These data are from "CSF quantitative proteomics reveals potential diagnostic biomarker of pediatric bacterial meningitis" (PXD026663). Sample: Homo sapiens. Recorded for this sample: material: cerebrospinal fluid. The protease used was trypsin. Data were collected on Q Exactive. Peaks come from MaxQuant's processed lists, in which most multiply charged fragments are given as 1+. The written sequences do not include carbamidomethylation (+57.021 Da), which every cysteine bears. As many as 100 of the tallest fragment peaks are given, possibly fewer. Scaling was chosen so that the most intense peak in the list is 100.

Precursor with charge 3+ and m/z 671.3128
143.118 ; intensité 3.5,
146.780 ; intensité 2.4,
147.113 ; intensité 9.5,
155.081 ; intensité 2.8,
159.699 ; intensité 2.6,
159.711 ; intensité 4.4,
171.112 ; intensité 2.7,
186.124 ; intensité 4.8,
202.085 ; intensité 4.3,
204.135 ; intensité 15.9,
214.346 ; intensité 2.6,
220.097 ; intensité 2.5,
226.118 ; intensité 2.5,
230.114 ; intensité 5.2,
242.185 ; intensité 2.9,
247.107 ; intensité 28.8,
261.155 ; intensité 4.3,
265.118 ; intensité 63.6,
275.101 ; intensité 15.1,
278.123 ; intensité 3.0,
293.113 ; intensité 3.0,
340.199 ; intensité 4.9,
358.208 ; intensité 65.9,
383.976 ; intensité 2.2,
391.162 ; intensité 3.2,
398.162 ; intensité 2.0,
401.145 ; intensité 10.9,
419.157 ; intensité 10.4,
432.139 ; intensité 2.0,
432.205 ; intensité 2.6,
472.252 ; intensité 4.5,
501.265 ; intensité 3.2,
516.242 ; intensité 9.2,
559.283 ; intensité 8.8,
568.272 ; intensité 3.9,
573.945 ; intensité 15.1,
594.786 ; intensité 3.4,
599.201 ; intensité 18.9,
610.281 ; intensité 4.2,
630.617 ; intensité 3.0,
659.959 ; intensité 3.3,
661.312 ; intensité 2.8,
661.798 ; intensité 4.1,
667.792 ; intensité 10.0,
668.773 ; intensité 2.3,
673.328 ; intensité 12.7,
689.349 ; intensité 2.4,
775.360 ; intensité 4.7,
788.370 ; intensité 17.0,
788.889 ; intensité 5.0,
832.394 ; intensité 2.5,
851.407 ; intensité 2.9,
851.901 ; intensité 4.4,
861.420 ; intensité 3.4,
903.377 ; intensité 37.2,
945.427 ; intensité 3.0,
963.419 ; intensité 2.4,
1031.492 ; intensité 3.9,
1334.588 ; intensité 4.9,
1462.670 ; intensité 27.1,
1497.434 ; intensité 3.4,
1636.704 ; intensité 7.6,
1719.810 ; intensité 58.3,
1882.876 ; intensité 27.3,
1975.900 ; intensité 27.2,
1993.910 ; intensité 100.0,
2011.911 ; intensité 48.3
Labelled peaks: y1 +K = 147.11, y2 +G = 204.14, y3 +G = 261.16, y4 +P = 358.21, y5 +N = 472.25, y6 +S = 559.28, y7 +N = 673.33, y9 +DD = 903.38, y10^2 +K = 516.24, y12^2 +ST = 610.28, y13 +D = 1334.59, y13^2 = 667.79, y14 +K = 1462.67, y17 +GSL = 1719.81, y17^3 = 573.95, y18 +Y = 1882.88, b2 +EY = 293.11, y2-18 = 186.12, y4-18 = 340.20, y17-18^2 = 851.41, y17-17^2 = 851.90, b2-18 = 275.10, b4-18 = 419.16, b6-17 = 661.31, b7-18 = 775.36, b12-17^2 = 661.80, b15-18 = 1636.70, a2 = 265.12, precursor = 2011.91, int(PG) = 155.08, int(LK) = 242.19
Possible peptides:
1. EYGSLKDSTKDDNSNPGGK, confident, 99%
Mods: none | Formula: C82H130N24O35 | Calculated mass: 2010.9130 Da | Explained intensity: 63% | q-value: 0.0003 | Source protein: Secretogranin-3 (SCG3, Q8WXD2) | Species: Homo sapiens | Order taken from the database: G3-L5, S8-T9